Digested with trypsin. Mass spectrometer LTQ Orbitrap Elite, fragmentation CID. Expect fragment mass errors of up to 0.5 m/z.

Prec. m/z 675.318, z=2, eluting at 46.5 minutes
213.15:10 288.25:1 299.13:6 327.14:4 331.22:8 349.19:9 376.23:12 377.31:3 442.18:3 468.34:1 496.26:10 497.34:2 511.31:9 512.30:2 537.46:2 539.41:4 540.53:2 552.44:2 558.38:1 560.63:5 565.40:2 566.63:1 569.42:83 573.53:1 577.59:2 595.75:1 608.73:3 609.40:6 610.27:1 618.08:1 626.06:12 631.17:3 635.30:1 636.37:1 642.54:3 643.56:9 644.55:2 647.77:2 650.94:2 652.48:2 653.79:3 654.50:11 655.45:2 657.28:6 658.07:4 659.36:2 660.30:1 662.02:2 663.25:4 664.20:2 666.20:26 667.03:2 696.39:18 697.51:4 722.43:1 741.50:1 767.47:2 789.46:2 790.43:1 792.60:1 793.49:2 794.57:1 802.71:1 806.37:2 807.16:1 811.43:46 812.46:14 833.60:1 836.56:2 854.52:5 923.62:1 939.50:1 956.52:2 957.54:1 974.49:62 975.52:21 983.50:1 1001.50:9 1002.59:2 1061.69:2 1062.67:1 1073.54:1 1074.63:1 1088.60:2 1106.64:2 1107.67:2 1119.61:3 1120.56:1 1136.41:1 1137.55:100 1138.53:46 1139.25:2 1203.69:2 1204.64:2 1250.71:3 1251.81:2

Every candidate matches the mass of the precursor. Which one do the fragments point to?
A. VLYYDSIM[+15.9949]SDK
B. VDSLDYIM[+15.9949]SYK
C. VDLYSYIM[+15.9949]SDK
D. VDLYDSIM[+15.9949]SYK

Option A. The matched b and y ions number 19 for A, 6 for B, 11 for C and 6 for D.

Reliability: 0.99
Ion assignments:
ion	m/z
y_9	1137.55
y_9^2	569.42
y_8	974.49
y_7	811.43
y_9 13C	1138.53
precursor-18^2	666.20
y_8 13C	975.52
y_6	696.39
y_7 13C	812.46
y_10^2	626.06
b_3	376.23
b_5	654.50
b_2	213.15
y_4	496.26
y_3	349.19
b_8	1001.50
a_4	511.31
y_3-18	331.22
y_5	609.40
b_7	854.52
y_6 13C	697.51
b_4	539.41
b_3 13C	377.31
y_10	1250.71
y_9-18	1119.61
y_7-18	793.49
y_8-18	956.52
b_8 13C	1002.59
y_10 13C	1251.81
b_10	1203.69
y_4 13C	497.34
b_5 13C	655.45
b_4 13C	540.53
y_8-18 13C	957.54
y_5 13C	610.27
y_7-18 13C	794.57